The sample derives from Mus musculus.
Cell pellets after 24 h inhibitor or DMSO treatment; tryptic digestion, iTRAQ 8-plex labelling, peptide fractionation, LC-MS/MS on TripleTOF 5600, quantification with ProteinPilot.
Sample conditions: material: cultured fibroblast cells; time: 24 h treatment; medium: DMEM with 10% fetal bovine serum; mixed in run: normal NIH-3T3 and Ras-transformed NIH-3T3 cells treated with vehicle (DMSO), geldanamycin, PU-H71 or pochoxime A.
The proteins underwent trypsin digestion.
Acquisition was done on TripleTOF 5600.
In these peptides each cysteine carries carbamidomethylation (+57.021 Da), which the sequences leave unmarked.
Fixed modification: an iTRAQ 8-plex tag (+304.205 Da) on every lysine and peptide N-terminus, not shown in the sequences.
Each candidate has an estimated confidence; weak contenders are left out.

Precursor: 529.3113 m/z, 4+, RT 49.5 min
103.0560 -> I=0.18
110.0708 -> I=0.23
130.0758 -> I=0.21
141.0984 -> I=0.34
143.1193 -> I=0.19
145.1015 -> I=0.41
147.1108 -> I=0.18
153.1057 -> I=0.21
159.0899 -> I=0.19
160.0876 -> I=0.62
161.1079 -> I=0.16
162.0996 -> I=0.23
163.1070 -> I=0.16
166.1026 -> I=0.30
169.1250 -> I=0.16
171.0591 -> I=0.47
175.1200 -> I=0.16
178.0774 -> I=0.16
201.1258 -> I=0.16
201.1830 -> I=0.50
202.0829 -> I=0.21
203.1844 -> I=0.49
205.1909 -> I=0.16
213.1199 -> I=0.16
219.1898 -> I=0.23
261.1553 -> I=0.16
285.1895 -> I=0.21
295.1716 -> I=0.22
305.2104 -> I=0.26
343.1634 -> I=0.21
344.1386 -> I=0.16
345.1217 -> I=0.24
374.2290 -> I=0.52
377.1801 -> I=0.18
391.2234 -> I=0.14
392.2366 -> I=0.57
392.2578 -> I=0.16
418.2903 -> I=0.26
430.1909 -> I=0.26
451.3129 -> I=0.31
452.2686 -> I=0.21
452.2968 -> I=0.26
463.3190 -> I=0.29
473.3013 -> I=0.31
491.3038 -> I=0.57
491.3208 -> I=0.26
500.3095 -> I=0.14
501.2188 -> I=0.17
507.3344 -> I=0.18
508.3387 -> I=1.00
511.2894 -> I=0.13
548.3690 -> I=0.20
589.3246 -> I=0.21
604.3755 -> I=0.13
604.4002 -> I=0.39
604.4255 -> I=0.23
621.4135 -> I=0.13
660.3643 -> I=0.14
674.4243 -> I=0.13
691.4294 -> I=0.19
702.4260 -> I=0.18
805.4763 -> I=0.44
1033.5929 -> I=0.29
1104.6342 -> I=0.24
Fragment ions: y1 451.3129, y2 508.3387, y3 621.4135, b2 491.3208, b3 604.4002, b4 691.4294, b6 805.4763, b8 1033.5929, b9 1104.6342, b2-H2O 473.3013, a2 463.3190, internal SGG 202.0829, internal GGLD 343.1634
Peptide call: SVISGGLDALEFIGK - near certain
Molecular formula: C82[13C]14H160N22[15N]2O28; Theoretical neutral mass: 2113.2244 Da; Precursor error: -3.9 ppm; Bond coverage: 9 of 14; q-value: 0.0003; Protein: Protein FAM114A2 (Fam114a2, Q8VE88); Position in protein: 164-178; Protein's organism: Mus musculus; Residues the ladder does not order: S1-V2, L7-D8, L10-F12